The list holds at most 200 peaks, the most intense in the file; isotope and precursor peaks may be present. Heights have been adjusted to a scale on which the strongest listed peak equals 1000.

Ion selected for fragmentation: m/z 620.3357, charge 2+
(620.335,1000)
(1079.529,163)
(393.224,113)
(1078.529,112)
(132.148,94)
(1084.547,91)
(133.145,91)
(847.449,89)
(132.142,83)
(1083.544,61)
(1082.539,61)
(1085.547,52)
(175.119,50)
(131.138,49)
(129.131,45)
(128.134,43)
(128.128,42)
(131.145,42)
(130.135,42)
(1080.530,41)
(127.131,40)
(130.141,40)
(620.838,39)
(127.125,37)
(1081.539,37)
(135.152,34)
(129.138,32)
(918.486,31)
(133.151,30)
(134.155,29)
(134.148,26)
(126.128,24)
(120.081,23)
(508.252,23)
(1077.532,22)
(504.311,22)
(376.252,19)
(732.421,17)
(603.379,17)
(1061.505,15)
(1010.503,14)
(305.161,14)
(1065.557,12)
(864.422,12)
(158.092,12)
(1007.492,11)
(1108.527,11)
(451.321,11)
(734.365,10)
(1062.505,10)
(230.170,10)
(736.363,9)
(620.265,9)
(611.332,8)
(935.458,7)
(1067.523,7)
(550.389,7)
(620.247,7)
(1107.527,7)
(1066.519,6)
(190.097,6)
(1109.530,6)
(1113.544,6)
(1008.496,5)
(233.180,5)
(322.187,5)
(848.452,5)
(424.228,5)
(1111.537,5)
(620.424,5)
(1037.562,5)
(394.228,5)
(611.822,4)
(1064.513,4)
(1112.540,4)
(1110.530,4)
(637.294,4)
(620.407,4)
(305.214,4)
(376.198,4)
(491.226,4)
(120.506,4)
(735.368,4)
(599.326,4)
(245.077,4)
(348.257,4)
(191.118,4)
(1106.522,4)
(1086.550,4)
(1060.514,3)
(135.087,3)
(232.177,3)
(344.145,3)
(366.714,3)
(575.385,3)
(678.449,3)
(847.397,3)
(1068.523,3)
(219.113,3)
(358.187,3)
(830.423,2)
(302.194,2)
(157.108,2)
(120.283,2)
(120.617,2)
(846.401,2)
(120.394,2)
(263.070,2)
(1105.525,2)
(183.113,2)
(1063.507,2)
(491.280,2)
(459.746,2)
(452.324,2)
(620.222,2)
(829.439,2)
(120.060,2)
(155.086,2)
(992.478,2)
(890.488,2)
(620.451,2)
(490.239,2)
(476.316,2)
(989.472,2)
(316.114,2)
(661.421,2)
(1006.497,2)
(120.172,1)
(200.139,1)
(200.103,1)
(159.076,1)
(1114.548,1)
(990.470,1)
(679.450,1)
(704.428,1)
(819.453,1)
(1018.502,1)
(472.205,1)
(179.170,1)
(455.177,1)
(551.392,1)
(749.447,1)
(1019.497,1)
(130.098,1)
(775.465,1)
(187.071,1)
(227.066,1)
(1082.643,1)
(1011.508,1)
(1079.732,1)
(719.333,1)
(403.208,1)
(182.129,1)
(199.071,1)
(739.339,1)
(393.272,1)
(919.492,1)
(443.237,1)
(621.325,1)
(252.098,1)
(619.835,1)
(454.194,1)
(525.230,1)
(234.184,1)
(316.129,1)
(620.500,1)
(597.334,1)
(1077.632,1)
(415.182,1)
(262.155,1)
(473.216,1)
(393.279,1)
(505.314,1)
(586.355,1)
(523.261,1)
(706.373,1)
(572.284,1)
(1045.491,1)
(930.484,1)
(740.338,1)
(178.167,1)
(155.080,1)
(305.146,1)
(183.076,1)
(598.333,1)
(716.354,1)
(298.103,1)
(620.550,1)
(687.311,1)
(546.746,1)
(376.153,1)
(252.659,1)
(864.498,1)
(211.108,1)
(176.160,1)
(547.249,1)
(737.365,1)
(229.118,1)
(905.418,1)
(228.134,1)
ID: (tmtpro)-AQVEDAFR
ID confidence: 0.99
Other candidates: none
Formula: C48[13C]7H87N13[15N]2O17 | Calculated mass: 1238.6580 Da | Mass error: -0.9 ppm | Measured neutral mass: 1238.657 Da | Stretches of unproven order: none
Annotated peaks: 620.335 precursor++ | 393.224 y3 | 132.148 tag reporter | 133.145 tag reporter | 847.449 b5 | 132.142 tag reporter | 175.119 y1 | 131.138 tag reporter | 129.131 tag reporter | 128.134 tag reporter | 128.128 tag reporter | 131.145 tag reporter | 130.135 tag reporter | 127.131 tag reporter | 130.141 tag reporter | 127.125 tag reporter | 135.152 tag reporter | 129.138 tag reporter | 918.486 b6 | 133.151 tag reporter | 134.155 tag reporter | 134.148 tag reporter | 126.128 tag reporter | 120.081 immonium F | 508.252 y4 | 504.311 b2 | 376.252 b1 | 732.421 b4 | 603.379 b3 | 305.161 y2-NH3 | 1065.557 b7 | 864.422 y7 | 158.092 y1-NH3 | 736.363 y6 | 611.332 precursor-H2O++ | 322.187 y2 | 848.452 b5 isotope | 1037.562 a7 | 394.228 y3 isotope | 611.822 precursor-NH3++ | 637.294 y5 | 305.214 whole tag | 376.198 y3-NH3 | 491.226 y4-NH3 | 245.077 internal ED | 348.257 a1 | 191.118 internal AF-CO | 344.145 internal VED | 575.385 a3 | 847.397 y7-NH3 | 219.113 internal AF | 830.423 b5-NH3 | 157.108 y1-H2O | 829.439 b5-H2O | 890.488 a6 | 490.239 y4-H2O | 476.316 a2 | 316.114 internal EDA | 200.139 internal QV-CO | 159.076 internal DA-CO | 704.428 a4 | 819.453 a5 | 472.205 internal QVED | 187.071 internal DA | 227.066 internal ED-H2O | 719.333 y6-NH3 | 919.492 b6 isotope | 415.182 internal VEDA | 505.314 b2 isotope | 586.355 b3-NH3 | 298.103 internal EDA-H2O | 211.108 internal VE-H2O | 737.365 y6 isotope | 229.118 internal VE | 228.134 internal QV

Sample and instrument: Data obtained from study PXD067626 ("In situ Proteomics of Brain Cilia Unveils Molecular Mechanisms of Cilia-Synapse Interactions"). Organism of origin: Mus musculus. For digestion, trypsin was used. Fragmentation technique: HCD.